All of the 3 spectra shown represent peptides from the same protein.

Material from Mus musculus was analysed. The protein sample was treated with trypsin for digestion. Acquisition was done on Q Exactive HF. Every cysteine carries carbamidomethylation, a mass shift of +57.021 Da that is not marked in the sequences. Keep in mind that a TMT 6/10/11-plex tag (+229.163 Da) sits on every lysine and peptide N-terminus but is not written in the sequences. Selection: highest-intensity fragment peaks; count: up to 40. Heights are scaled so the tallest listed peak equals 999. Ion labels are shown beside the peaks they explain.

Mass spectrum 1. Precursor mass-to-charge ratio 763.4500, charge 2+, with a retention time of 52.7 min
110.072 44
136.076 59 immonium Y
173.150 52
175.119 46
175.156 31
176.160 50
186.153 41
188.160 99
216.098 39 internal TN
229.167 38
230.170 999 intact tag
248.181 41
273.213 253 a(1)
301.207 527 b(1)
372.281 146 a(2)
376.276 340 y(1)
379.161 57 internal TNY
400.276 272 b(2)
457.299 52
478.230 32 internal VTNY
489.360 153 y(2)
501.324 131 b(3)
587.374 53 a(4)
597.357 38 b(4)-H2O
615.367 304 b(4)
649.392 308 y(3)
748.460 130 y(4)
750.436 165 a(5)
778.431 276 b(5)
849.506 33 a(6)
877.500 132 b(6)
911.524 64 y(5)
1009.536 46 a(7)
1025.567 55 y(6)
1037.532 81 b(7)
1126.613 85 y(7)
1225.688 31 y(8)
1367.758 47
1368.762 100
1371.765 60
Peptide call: AVTNYVCLK
Certainty: secure

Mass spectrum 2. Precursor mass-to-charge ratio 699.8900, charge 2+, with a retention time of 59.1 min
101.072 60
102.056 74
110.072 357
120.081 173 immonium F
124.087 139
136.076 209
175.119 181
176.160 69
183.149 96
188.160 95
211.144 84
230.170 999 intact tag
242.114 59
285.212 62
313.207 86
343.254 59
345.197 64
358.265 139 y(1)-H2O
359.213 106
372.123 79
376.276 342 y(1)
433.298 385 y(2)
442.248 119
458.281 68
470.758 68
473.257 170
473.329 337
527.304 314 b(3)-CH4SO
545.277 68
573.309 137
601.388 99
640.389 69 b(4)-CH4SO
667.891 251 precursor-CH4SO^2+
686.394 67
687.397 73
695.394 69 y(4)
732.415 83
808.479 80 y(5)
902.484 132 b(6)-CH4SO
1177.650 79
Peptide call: M(+15.99)VDIFDGK
Certainty: secure

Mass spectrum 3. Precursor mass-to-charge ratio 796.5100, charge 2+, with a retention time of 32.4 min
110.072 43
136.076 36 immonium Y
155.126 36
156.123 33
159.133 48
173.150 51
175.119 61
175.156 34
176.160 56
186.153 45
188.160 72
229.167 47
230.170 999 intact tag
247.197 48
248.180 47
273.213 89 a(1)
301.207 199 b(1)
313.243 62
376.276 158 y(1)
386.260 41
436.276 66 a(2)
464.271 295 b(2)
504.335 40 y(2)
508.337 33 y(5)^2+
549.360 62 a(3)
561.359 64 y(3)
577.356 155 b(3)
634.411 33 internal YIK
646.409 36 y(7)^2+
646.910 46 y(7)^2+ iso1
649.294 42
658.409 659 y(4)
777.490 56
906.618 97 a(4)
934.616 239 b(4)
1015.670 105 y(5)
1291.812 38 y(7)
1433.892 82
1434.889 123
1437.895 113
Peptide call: AYIKPGQK
Certainty: secure

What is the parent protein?
ATP-binding cassette sub-family C member 9 (Abcc9, P70170).